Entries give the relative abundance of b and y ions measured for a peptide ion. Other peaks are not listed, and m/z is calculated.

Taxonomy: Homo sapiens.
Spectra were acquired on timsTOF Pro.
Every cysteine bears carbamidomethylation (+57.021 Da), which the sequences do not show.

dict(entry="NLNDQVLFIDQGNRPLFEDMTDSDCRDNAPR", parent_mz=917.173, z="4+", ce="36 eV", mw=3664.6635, data=[(228.134,9921,"b2"),(272.172,5986,"y2"),(444.709,5229,"y7 2+"),(457.204,8407,"b4"),(545.738,8183,"y9 2+"),(585.263,2954,"b5"),(603.252,3864,"y10 2+"),(684.331,9999,"b6"),(888.410,682,"y7"),(919.481,1742,"b16 2+"),(944.484,7118,"b8"),(1300.653,4016,"b11")])

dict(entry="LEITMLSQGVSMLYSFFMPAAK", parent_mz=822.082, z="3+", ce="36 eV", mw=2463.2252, data=[(243.134,4909,"b2"),(259.144,2968,"y5 2+"),(386.240,2546,"y4"),(457.266,7392,"b4"),(517.280,3393,"y5"),(531.260,9999,"y9 2+"),(664.349,4726,"y6"),(701.390,4848,"b6"),(788.422,5698,"b7"),(811.417,6425,"y7"),(898.449,3879,"y8"),(973.502,8485,"b9"),(1061.512,5820,"y9")])

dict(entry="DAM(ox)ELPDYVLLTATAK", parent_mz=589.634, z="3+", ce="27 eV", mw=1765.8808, data=[(334.107,6518,"b3"),(390.235,9999,"y4"),(463.149,8666,"b4"),(491.282,4741,"y5"),(576.233,7553,"b5"),(604.366,8886,"y6"),(717.451,1482,"y7"),(1050.445,3110,"b9")])

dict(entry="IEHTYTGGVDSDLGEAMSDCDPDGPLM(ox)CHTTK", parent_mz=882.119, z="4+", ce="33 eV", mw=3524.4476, data=[(502.239,4177,"y8 2+"),(537.249,5615,"b10 2+"),(580.765,7055,"b11 2+"),(638.278,6645,"b12 2+"),(644.304,5888,"b5"),(646.298,5410,"y5"),(694.303,4658,"y12 2+"),(694.820,6371,"b13 2+"),(723.331,5956,"b14 2+"),(787.852,8627,"b15 2+"),(802.373,9999,"b7"),(823.371,7807,"b16 2+"),(831.831,4245,"y14 2+"),(859.394,2466,"b8"),(875.347,8217,"y15 2+"),(932.407,5683,"b18 2+"),(940.868,6371,"y16 2+"),(958.463,8974,"b9"),(976.386,4521,"y17 2+"),(1060.491,4658,"y9"),(1069.418,5820,"y19 2+"),(1069.936,9042,"b20 2+"),(1127.449,5546,"b21 2+"),(1183.474,3425,"y21 2+"),(1226.990,7055,"y22 2+"),(1334.037,8837,"y24 2+")])

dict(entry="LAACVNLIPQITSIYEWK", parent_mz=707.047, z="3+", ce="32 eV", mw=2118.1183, data=[(333.192,5079,"y2"),(416.196,4706,"b4"),(462.235,5404,"y3"),(515.265,5617,"b5"),(625.298,4012,"y4"),(629.308,7437,"b6"),(632.832,6847,"y10 2+"),(689.374,2782,"y11 2+"),(738.382,6367,"y5"),(742.392,8236,"b7"),(825.414,3263,"y6"),(855.476,5777,"b8"),(926.462,5404,"y7"),(1039.546,9999,"y8"),(1080.587,3852,"b10"),(1167.604,481,"y9"),(1264.657,1177,"y10")])

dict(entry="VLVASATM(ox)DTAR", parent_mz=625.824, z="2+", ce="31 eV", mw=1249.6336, data=[(213.160,7758,"b2"),(312.228,9999,"b3"),(462.231,6718,"y4"),(609.266,5278,"y5"),(710.314,7519,"y6"),(781.351,6078,"y7"),(868.383,6161,"y8"),(939.420,4480,"y9"),(1038.488,3601,"y10")])

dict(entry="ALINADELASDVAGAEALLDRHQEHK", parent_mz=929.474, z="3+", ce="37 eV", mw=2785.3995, data=[(298.213,4614,"b3"),(412.255,3845,"b4"),(475.234,2768,"y7 2+"),(483.293,1128,"b5"),(598.320,2768,"b6"),(678.332,6562,"y5"),(727.362,3999,"b7"),(787.905,6103,"y14 2+"),(837.440,5795,"y15 2+"),(840.446,2614,"b8"),(894.953,3486,"y16 2+"),(911.483,2409,"b9"),(938.469,8461,"y17 2+"),(973.988,4255,"y18 2+"),(1030.530,3896,"y19 2+"),(1062.544,2051,"y8"),(1095.051,3383,"y20 2+"),(1113.542,3025,"b11"),(1152.564,6152,"y21 2+"),(1188.083,1897,"y22 2+"),(1245.104,9999,"y23 2+"),(1301.646,2256,"y24 2+")])

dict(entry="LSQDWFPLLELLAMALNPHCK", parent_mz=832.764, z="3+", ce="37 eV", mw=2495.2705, data=[(541.255,7787,"y4"),(655.298,4426,"y5"),(768.382,9999,"y6"),(811.941,9755,"y14 2+"),(839.419,5410,"y7"),(874.409,9672,"b7"),(934.002,6313,"y16 2+"),(1041.497,4836,"y9"),(1229.620,7294,"b10")])

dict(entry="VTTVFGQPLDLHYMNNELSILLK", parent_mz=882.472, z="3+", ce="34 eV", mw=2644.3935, data=[(548.308,3913,"b5"),(605.329,9999,"b6"),(733.388,4694,"b7"),(736.383,6694,"b13 2+"),(957.014,4870,"y16 2+"),(1123.088,9389,"y19 2+")])

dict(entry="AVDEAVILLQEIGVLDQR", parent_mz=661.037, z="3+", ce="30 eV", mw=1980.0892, data=[(286.140,8202,"b3"),(303.178,3503,"y2"),(415.182,2949,"b4"),(418.204,2304,"y3"),(486.219,4055,"b5"),(529.285,9999,"y9 2+"),(531.289,6035,"y4"),(585.288,3271,"b6"),(585.828,4885,"y10 2+"),(630.357,2534,"y5"),(687.378,5942,"y6"),(698.372,6498,"b7"),(698.912,1060,"y12 2+"),(800.462,4284,"y7"),(811.456,2120,"b8"),(924.540,2810,"b9"),(929.505,5390,"y8"),(1052.599,415,"b10"),(1057.564,2580,"y9"),(1170.648,3962,"y10"),(1283.732,922,"y11")])

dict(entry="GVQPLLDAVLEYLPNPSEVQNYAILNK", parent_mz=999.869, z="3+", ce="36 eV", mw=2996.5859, data=[(285.156,2230,"b3"),(374.240,6977,"y3"),(487.324,5395,"y4"),(495.293,9062,"b5"),(558.361,5610,"y5"),(608.377,1870,"b6"),(688.364,4245,"y12 2+"),(721.424,5253,"y6"),(793.912,9999,"y14 2+"),(794.441,4101,"b8"),(835.467,1583,"y7"),(850.454,5825,"y15 2+"),(893.509,5541,"b9"),(931.986,4028,"y16 2+"),(963.526,7192,"y8"),(996.507,7768,"y17 2+"),(1006.593,4101,"b10"),(1062.594,7914,"y9"),(1102.583,8993,"y19 2+"),(1135.636,3166,"b11"),(1375.722,3740,"y12"),(1411.783,4892,"b13"),(1586.817,4245,"y14")])